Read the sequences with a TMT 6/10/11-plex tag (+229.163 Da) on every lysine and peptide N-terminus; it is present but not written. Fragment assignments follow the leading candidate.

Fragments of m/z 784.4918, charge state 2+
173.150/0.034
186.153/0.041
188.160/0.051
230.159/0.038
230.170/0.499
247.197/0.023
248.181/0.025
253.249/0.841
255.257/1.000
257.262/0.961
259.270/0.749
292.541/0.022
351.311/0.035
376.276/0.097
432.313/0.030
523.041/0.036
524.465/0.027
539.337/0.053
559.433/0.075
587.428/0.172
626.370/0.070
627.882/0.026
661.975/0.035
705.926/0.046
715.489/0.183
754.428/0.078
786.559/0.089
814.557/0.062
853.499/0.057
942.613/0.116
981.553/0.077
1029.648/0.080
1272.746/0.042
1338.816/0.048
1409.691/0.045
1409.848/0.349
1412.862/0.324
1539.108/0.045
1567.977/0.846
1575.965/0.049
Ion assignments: cleaved tag 230.17, y1 376.28, y2 539.34, a1 559.43, b1 587.43, y3 626.37, b2 715.49, y4 754.43, a3 786.56, b3 814.56, y5 853.50, b4 942.61, y6 981.55, b5 1029.65, parent 1567.98
Best candidate: KQVQSYK
Certainty: firm, 99%
Mods: only the fixed ones; Elemental formula: C63[13C]12H125N14[15N]3O18; Calculated monoisotopic mass: 1566.9702 Da; Mass error: -0.7 ppm; Matched intensity: 34%; Cleavages seen: 6 of 6; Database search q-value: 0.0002; Precursor neutral mass: 1566.969 Da; Order not shown by the fragments: none

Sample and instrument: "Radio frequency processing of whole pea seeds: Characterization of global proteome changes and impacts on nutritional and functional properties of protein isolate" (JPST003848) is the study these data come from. Taxonomy: Lathyrus oleraceus subsp. oleraceus. Recorded for this sample: material: seed protein isolate. Proteolysis: trypsin. Recorded on Q Exactive.